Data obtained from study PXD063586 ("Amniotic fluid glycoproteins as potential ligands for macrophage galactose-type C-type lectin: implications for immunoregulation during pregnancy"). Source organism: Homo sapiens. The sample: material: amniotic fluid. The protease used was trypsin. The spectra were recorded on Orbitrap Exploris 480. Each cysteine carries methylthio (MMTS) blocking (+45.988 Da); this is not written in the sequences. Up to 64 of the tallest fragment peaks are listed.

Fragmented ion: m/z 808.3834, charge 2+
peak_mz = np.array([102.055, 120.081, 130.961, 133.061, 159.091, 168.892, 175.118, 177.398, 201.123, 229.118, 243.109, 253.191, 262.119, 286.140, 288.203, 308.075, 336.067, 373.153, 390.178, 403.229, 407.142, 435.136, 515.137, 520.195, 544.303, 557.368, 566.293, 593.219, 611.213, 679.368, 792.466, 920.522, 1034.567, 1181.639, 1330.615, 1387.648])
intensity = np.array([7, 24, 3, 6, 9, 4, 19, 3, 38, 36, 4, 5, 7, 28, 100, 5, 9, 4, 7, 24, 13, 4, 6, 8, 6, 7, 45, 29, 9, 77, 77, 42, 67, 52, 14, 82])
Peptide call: VEGCFNQLLYDIR
Probability: 99%
Modifications: only the fixed ones
Molecular formula: C71H110N18O21S2
Calculated monoisotopic mass: 1614.7534 Da
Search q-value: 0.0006
Species: Homo sapiens
Neutral mass: 1614.752 Da
Order not shown by the fragments: V1-E2
Peak annotations: 175.118 = y1, 288.203 = y2, 403.229 = y3, 566.293 = y4, 679.368 = y5, 792.466 = y6, 920.522 = y7, 1034.567 = y8, 1181.639 = y9, 1330.615 = y10, 1387.648 = y11, 229.118 = b2, 286.140 = b3, 435.136 = b4, 201.123 = a2, 407.142 = a4, 243.109 = int(NQ), 262.119 = int(FN), 336.067 = int(EGC), 390.178 = int(FNQ), 102.055 = E immonium, 120.081 = F immonium